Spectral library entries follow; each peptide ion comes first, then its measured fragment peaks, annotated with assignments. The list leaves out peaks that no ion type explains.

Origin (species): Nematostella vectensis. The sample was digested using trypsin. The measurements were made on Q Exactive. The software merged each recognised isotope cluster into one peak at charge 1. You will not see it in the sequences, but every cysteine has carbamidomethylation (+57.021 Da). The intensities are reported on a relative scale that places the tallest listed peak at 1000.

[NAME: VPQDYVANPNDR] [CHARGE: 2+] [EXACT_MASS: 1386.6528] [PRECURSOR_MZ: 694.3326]
Product m/z, Relative, ion
101.07, 185, imm. Q
169.13, 190, a2+
175.12, 594, y1+
197.13, 165, b2+
341.15, 355, int(PQD)
501.24, 405, y4+
504.21, 178, int(PQDY)
615.28, 261, y5+
686.32, 544, y6+
785.39, 419, y7+
948.46, 462, y8+
1063.48, 678, y9+
1271.56, 281, y11-NH3+
1288.59, 1000, y11+
//
Conf.: secure, 99%

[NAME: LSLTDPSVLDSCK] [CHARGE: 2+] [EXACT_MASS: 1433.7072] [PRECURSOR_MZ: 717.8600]
Product m/z, Relative, ion
296.20, 162, b3-H2O+
302.17, 23, int(SLT)
312.16, 42, int(LTD-H2O)
314.21, 21, b3+
330.16, 60, int(LTD)
394.17, 55, y3+
397.24, 55, b4-H2O+
399.19, 25, int(DPSV)
415.26, 69, b4+
417.20, 46, int(SLTD)
502.29, 17, a5+
509.20, 52, y4+
512.27, 90, b5-H2O+
530.28, 162, b5+
622.29, 87, y5+
721.35, 18, y6+
808.38, 47, y7+
887.43, 17, y8-H2O+
905.44, 1000, y8+
1020.47, 396, y9+
1121.51, 426, y10+
1216.59, 40, y11-H2O+
1234.60, 218, y11+
1303.62, 42, y12-H2O+
1321.63, 69, y12+
//
Conf.: secure, 99%

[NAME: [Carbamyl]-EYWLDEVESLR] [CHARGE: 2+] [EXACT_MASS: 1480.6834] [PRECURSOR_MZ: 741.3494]
Product m/z, Relative, ion
102.06, 134, imm. E
136.08, 572, imm. Y
145.06, 156, a1+
159.09, 871, imm. W
173.06, 663, b1+
175.12, 280, y1+
308.12, 34, a2+
322.15, 140, int(YW-CO)
336.12, 520, b2+
350.15, 302, int(YW)
375.24, 216, y3+
415.20, 42, int(WLD)
494.20, 120, a3+
504.28, 229, y4+
522.20, 235, b3+
603.35, 186, y5+
732.38, 260, y6+
847.42, 937, y7+
960.50, 1000, y8+
1146.58, 351, y9+
1309.63, 136, y10+
//
Conf.: probable, 90%